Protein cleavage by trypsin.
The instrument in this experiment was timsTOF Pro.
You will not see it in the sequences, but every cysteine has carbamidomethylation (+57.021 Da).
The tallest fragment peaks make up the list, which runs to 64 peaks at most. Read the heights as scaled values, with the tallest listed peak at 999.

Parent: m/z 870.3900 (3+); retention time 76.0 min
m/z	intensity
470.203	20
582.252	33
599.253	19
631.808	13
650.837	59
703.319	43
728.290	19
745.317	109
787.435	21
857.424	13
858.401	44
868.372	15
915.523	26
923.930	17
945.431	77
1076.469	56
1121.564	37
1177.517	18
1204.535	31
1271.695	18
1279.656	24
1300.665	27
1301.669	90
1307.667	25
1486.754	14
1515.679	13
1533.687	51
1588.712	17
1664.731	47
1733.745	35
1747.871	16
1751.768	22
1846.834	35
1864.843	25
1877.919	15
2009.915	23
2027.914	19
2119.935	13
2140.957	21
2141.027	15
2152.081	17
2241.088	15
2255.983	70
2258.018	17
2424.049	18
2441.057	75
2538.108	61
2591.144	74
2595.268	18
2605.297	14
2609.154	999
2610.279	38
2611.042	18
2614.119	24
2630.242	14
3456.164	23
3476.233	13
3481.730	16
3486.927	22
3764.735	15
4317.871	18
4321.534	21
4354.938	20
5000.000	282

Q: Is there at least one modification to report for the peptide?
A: No reportable modification.

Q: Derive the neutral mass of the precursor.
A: 2608.148 Da, which is the difference m/z − 1.00728 multiplied by 3.

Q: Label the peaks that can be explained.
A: 470.20 b4, 582.25 y4, 703.32 b12²⁺, 728.29 b6, 745.32 y5, 858.40 y6, 945.43 y7, 1076.47 b9, 1177.52 b10, 1204.54 y9, 1515.68 b13-H2O, 1533.69 b13, 1664.73 b14, 1733.75 b15-H2O, 1751.77 b15, 1846.83 b16-H2O, 1864.84 b16, 2009.92 b17-H2O, 2027.91 b17, 2424.05 y19-NH3, 2441.06 y19, 2538.11 y20, 2609.15 parent

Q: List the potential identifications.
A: APWDEEGKYTLDQMSIYYEDR, probability 99%

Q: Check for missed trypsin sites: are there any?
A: The chain stayed uncut after K8, which makes 1.

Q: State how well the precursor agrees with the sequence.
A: Error +2.1 ppm vs. calculated m/z 870.3882.

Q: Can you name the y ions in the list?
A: y4, y5, y6, y7, y9, y19 and y20.